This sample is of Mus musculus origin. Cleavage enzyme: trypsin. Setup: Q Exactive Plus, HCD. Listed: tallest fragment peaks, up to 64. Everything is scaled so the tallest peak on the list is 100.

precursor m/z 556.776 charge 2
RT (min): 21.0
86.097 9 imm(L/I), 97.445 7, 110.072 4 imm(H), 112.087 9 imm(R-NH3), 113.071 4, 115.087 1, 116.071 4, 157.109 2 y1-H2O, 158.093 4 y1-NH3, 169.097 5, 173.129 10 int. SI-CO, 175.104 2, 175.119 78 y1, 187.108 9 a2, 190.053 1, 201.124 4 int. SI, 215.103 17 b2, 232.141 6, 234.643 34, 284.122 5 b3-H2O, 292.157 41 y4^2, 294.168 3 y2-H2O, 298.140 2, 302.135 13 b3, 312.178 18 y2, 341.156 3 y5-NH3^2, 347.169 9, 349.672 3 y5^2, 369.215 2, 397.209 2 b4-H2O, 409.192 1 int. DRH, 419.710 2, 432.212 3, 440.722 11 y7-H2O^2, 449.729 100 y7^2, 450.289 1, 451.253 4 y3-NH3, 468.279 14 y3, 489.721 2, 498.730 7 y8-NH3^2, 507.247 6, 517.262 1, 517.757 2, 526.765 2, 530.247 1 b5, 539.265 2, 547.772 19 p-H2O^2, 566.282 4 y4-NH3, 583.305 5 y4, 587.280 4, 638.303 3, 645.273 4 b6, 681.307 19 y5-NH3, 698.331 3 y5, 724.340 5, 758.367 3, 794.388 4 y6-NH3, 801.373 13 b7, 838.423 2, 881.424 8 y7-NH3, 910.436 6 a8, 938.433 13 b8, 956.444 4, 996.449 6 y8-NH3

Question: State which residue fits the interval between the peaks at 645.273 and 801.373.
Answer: That is a gap of 156.100, so it matches arginine (R) (residue mass 156.101).

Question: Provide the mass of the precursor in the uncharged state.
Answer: That works out to 1111.537 Da: (m/z − 1.00728) × 2.

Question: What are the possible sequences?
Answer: VDSIDDRHR (0.99)

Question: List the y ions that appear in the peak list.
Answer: y1, y2, y3, y4, y5 and y7.

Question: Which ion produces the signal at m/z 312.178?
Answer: m/z 312.178 represents y2, namely the last 2 residues (HR), charge 1+.